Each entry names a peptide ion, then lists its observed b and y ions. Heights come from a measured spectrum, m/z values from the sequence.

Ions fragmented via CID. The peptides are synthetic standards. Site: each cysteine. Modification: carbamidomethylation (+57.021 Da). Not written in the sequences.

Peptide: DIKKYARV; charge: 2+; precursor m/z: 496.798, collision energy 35
{877.562, 0.1} y7+
{875.510, 0.1} b7+
{764.478, 10.6} y6+
{719.409, 0.6} b6+
{648.372, 2.4} b5+
{636.383, 71.2} y5+
{508.288, 43.0} y4+
{485.308, 2.8} b4+
{439.285, 100.0} y7++
{438.259, 9.9} b7++
{382.742, 57.1} y6++
{360.208, 0.3} b6++
{357.213, 1.5} b3+
{345.224, 6.6} y3+
{324.689, 2.1} b5++
{318.695, 2.7} y5++
{274.187, 1.5} y2+
{254.648, 0.1} y4++
{243.158, 0.5} b4++
{229.118, 1.3} b2+

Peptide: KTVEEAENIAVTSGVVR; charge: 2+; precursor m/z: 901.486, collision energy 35
{1673.870, 8.4} y16+
{1627.854, 12.3} b16+
{1572.823, 5.7} y15+
{1528.785, 6.0} b15+
{1473.754, 10.1} y14+
{1429.717, 2.6} b14+
{1372.695, 4.6} b13+
{1344.712, 22.8} y13+
{1285.663, 5.7} b12+
{1215.669, 36.3} y12+
{1184.616, 24.2} b11+
{1144.632, 34.1} y11+
{1085.547, 14.5} b10+
{1015.589, 52.4} y10+
{1014.510, 24.9} b9+
{837.439, 29.7} y16++
{814.430, 12.1} b16++
{788.462, 100.0} y8+
{787.383, 24.5} b7+
{764.896, 5.7} b15++
{737.381, 7.6} y14++
{717.425, 29.5} y7+
{715.362, 2.2} b14++
{672.859, 1.9} y13++
{658.341, 17.3} b6+
{643.335, 3.7} b12++
{618.357, 59.4} y6+
{608.338, 4.8} y12++
{587.304, 11.8} b5+
{543.277, 1.2} b10++
{517.309, 18.0} y5+
{508.298, 1.5} y10++
{507.759, 2.7} b9++
{458.261, 4.0} b4+
{451.277, 2.3} y9++
{451.217, 2.3} b8++
{430.277, 5.9} y4+
{394.735, 1.3} y8++
{329.218, 1.7} b3+
{274.187, 3.1} y2+

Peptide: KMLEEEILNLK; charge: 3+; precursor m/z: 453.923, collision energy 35
{986.523, 0.2} b8+
{873.439, 5.3} b7+
{858.493, 1.9} y7+
{760.355, 49.3} b6+
{729.451, 8.0} y6+
{631.312, 15.3} b5+
{616.334, 15.8} y10++
{607.328, 58.3} b10++
{600.408, 40.6} y5+
{550.814, 6.8} y9++
{550.786, 6.8} b9++
{502.269, 14.4} b4+
{494.271, 17.4} y8++
{487.324, 100.0} y4+
{437.223, 53.7} b7++
{429.750, 6.9} y7++
{380.681, 28.1} b6++
{374.240, 22.6} y3+
{373.227, 10.8} b3+
{365.229, 7.1} y6++
{316.160, 6.9} b5++
{300.708, 32.9} y5++
{260.197, 8.6} y2+
{260.143, 8.6} b2+
{251.638, 2.1} b4++
{244.166, 5.3} y4++
{187.117, 0.5} b3++
{147.113, 1.9} y1+

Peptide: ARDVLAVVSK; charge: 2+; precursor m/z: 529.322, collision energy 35
{911.531, 30.6} b9+
{830.498, 10.8} y8+
{824.499, 100.0} b8+
{725.430, 81.0} b7+
{715.471, 7.2} y7+
{626.362, 28.4} b6+
{616.403, 4.6} y6+
{555.325, 7.5} b5+
{503.319, 7.1} y5+
{493.803, 2.9} y9++
{456.269, 5.6} b9++
{442.241, 3.4} b4+
{432.282, 9.6} y4+
{412.753, 3.8} b8++
{363.219, 8.5} b7++
{358.239, 0.1} y7++
{343.172, 12.5} b3+
{333.213, 25.7} y3+
{313.685, 1.7} b6++
{278.166, 0.1} b5++
{252.163, 0.2} y5++
{234.145, 42.0} y2+
{228.146, 3.1} b2+

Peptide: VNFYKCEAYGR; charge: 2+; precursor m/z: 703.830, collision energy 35
{1307.584, 0.8} y10+
{1232.541, 1.4} b10+
{1193.541, 16.7} y9+
{1175.519, 3.3} b9+
{1046.472, 41.0} y8+
{1012.456, 4.0} b8+
{941.419, 6.4} b7+
{883.409, 60.4} y7+
{812.376, 4.1} b6+
{755.314, 100.0} y6+
{654.296, 43.4} y10++
{652.345, 3.1} b5+
{616.774, 0.4} b10++
{597.274, 60.6} y9++
{595.283, 18.9} y5+
{588.263, 1.8} b9++
{524.250, 15.3} b4+
{506.731, 1.2} b8++
{471.213, 0.4} b7++
{466.241, 20.4} y4+
{442.208, 8.9} y7++
{395.204, 9.5} y3+
{378.161, 1.3} y6++
{361.187, 20.0} b3+
{298.145, 0.4} y5++
{232.140, 3.1} y2+
{214.119, 7.0} b2+

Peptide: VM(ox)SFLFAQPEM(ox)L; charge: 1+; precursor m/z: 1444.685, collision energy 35
{1345.617, 0.7} y11+
{1313.590, 24.3} b11+
{1198.581, 8.1} y10+
{1166.555, 7.6} b10+
{1111.549, 4.2} y9+
{1037.512, 1.4} b9+
{964.481, 11.9} y8+
{940.460, 100.0} b8+
{851.397, 12.9} y7+
{812.401, 11.0} b7+
{741.364, 5.3} b6+
{704.328, 9.7} y6+
{633.291, 15.2} y5+
{594.296, 3.5} b5+
{505.233, 18.5} y4+
{481.212, 1.1} b4+
{408.180, 0.2} y3+

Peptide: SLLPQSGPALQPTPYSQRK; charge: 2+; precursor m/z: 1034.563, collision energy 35
{1922.013, 0.5} b18+
{1868.002, 0.1} y17+
{1765.912, 0.6} b17+
{1754.918, 8.1} y16+
{1657.866, 1.3} y15+
{1637.853, 0.9} b16+
{1550.821, 1.6} b15+
{1529.807, 10.0} y14+
{1442.775, 14.0} y13+
{1385.754, 15.7} y12+
{1290.705, 5.2} b13+
{1288.701, 1.5} y11+
{1217.664, 6.7} y10+
{1189.658, 0.9} b12+
{1104.580, 17.7} y9+
{1092.605, 8.1} b11+
{976.521, 53.4} y8+
{964.546, 5.4} b10+
{961.510, 3.2} b18++
{934.505, 17.6} y17++
{879.468, 5.1} y7+
{877.963, 100.0} y16++
{851.462, 2.8} b9+
{829.436, 1.5} y15++
{780.425, 1.1} b8+
{778.421, 19.6} y6+
{765.407, 4.4} y14++
{721.891, 1.6} y13++
{693.380, 0.9} y12++
{683.372, 1.7} b7+
{681.368, 1.0} y5+
{626.351, 1.4} b6+
{609.336, 0.5} y10++
{539.319, 0.6} b5+
{518.305, 2.1} y4+
{431.272, 1.0} y3+
{411.260, 0.1} b4+
{314.207, 0.2} b3+
{303.214, 0.3} y2+

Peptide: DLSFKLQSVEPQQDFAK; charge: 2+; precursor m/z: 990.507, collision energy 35
{1833.902, 0.9} b16+
{1762.865, 1.3} b15+
{1751.896, 0.4} y15+
{1664.864, 0.1} y14+
{1615.796, 7.2} b14+
{1517.796, 3.7} y13+
{1500.769, 3.2} b13+
{1389.701, 29.5} y12+
{1372.711, 3.7} b12+
{1276.617, 15.8} y11+
{1244.652, 1.3} b11+
{1148.558, 60.0} y10+
{1147.599, 26.4} b10+
{1061.526, 15.5} y9+
{1018.557, 13.8} b9+
{962.458, 40.6} y8+
{932.994, 33.3} y16++
{919.488, 7.3} b8+
{917.455, 1.8} b16++
{881.936, 0.8} b15++
{876.452, 14.3} y15++
{833.415, 100.0} y7+
{832.936, 28.1} y14++
{832.456, 28.1} b7+
{808.402, 0.7} b14++
{759.402, 14.3} y13++
{750.888, 1.5} b13++
{736.362, 2.1} y6+
{704.398, 19.4} b6+
{695.354, 0.4} y12++
{608.304, 3.4} y5+
{591.314, 5.9} b5+
{574.303, 1.2} b10++
{531.267, 0.5} y9++
{480.245, 4.4} y4+
{463.219, 2.5} b4+
{460.248, 0.3} b8++
{365.218, 5.5} y3+
{316.150, 1.4} b3+

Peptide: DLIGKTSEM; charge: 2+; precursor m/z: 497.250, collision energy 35
{878.465, 0.1} y8+
{844.441, 20.2} b8+
{765.381, 76.4} y7+
{715.398, 4.7} b7+
{652.297, 100.0} y6+
{628.366, 1.1} b6+
{595.276, 3.7} y5+
{527.319, 3.2} b5+
{467.181, 5.5} y4+
{439.736, 1.0} y8++
{422.724, 2.7} b8++
{399.224, 3.3} b4+
{383.194, 19.9} y7++
{366.133, 2.0} y3+
{358.203, 0.4} b7++
{342.202, 39.2} b3+
{298.141, 1.2} y5++
{279.101, 10.3} y2+
{264.163, 0.2} b5++
{229.118, 51.6} b2+
{150.058, 4.3} y1+

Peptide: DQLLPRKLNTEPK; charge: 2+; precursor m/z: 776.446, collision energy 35
{1405.780, 1.4} b12+
{1308.800, 53.5} y11+
{1308.727, 53.5} b11+
{1195.716, 3.1} y10+
{1179.684, 3.8} b10+
{1082.632, 20.2} y9+
{1078.637, 4.5} b9+
{985.579, 1.4} y8+
{964.594, 5.2} b8+
{851.510, 2.3} b7+
{829.478, 2.4} y7+
{723.415, 4.6} b6+
{718.933, 100.0} y12++
{703.394, 9.9} b12++
{701.383, 7.7} y6+
{654.904, 17.4} y11++
{654.867, 17.4} b11++
{598.362, 5.1} y10++
{590.346, 1.7} b10++
{588.299, 4.4} y5+
{541.819, 4.4} y9++
{539.822, 0.9} b9++
{493.293, 0.2} y8++
{474.256, 1.8} y4+
{470.261, 3.2} b4+
{426.259, 0.6} b7++
{415.243, 0.5} y7++
{373.208, 0.7} y3+
{362.211, 0.2} b6++
{357.177, 12.9} b3+
{351.195, 0.1} y6++
{244.166, 20.9} y2+
{244.093, 20.9} b2+

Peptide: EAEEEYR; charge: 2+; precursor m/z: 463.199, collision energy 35
{796.347, 9.3} y6+
{751.278, 10.5} b6+
{725.310, 12.2} y5+
{596.267, 49.3} y4+
{588.215, 13.8} b5+
{467.225, 14.4} y3+
{363.159, 23.0} y5++
{338.182, 100.0} y2+
{330.130, 6.4} b3+
{298.637, 3.2} y4++
{201.087, 15.4} b2+
{175.119, 50.9} y1+

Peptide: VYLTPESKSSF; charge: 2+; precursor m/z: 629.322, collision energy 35
{1158.568, 0.7} y10+
{1092.557, 15.4} b10+
{1005.525, 7.4} b9+
{995.504, 26.0} y9+
{918.493, 2.6} b8+
{882.420, 33.8} y8+
{790.398, 1.0} b7+
{781.373, 100.0} y7+
{703.366, 1.7} b6+
{684.320, 1.4} y6+
{579.787, 3.4} y10++
{574.324, 0.4} b5+
{555.277, 4.4} y5+
{546.782, 6.6} b10++
{503.266, 1.3} b9++
{498.256, 4.5} y9++
{477.271, 40.0} b4+
{468.245, 1.8} y4+
{441.714, 3.2} y8++
{391.190, 8.4} y7++
{376.223, 14.7} b3+
{340.150, 0.9} y3+
{278.142, 0.1} y5++
{263.139, 24.2} b2+
{253.118, 4.0} y2+

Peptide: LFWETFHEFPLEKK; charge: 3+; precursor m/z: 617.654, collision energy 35
{1576.747, 0.1} b12+
{1447.704, 0.1} b11+
{1404.716, 0.1} y11+
{1334.620, 0.1} b10+
{1275.673, 0.1} y10+
{1237.568, 0.4} b9+
{1174.625, 0.1} y9+
{1090.499, 0.3} b8+
{1027.557, 0.2} y8+
{961.457, 0.1} b7+
{890.498, 0.3} y7+
{869.435, 10.3} y13++
{852.925, 0.2} b13++
{824.398, 0.1} b6+
{795.901, 100.0} y12++
{788.877, 1.2} b12++
{761.456, 0.6} y6+
{724.356, 0.2} b11++
{702.862, 4.2} y11++
{677.329, 0.1} b5+
{667.814, 0.1} b10++
{638.340, 3.0} y10++
{614.387, 0.1} y5+
{587.816, 0.6} y9++
{576.282, 0.5} b4+
{545.753, 0.3} b8++
{517.334, 0.4} y4+
{514.282, 0.6} y8++
{481.232, 0.2} b7++
{447.239, 0.6} b3+
{445.753, 0.1} y7++
{404.250, 0.1} y3+
{381.231, 0.5} y6++
{307.697, 0.3} y5++
{275.208, 0.7} y2+
{261.160, 4.6} b2+
{259.171, 0.1} y4++

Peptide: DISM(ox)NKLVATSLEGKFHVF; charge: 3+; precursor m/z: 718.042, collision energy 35
{1603.836, 0.1} b15+
{1475.741, 0.1} b14+
{1447.794, 0.1} y13+
{1418.720, 1.1} b13+
{1334.710, 0.3} y12+
{1289.677, 1.4} b12+
{1235.642, 3.6} y11+
{1176.593, 2.9} b11+
{1164.605, 3.7} y10+
{1089.561, 4.4} b10+
{1063.557, 6.9} y9+
{994.019, 7.7} b18++
{988.513, 8.3} b9+
{976.525, 10.1} y8+
{962.503, 21.3} y17++
{944.485, 100.0} b17++
{917.476, 14.3} b8+
{875.956, 31.7} b16++
{863.441, 26.2} y7+
{845.470, 15.7} y15++
{818.408, 8.4} b7+
{802.422, 5.4} b15++
{788.448, 4.4} y14++
{738.374, 2.4} b14++
{734.398, 21.9} y6+
{724.401, 1.5} y13++
{709.863, 16.0} b13++
{705.324, 4.7} b6+
{677.377, 13.3} y5+
{667.859, 7.2} y12++
{645.342, 18.5} b12++
{618.325, 13.8} y11++
{582.806, 8.0} y10++
{577.229, 8.0} b5+
{549.282, 8.1} y4+
{545.284, 6.3} b10++
{532.282, 4.2} y9++
{494.760, 5.2} b9++
{488.766, 6.1} y8++
{463.186, 4.0} b4+
{459.242, 4.0} b8++
{432.224, 2.9} y7++
{409.707, 2.3} b7++
{402.214, 3.8} y3+
{367.703, 1.9} y6++
{353.165, 1.0} b6++
{339.192, 1.2} y5++
{316.150, 1.8} b3+
{275.145, 0.7} y4++
{265.155, 5.7} y2+
{229.118, 2.5} b2+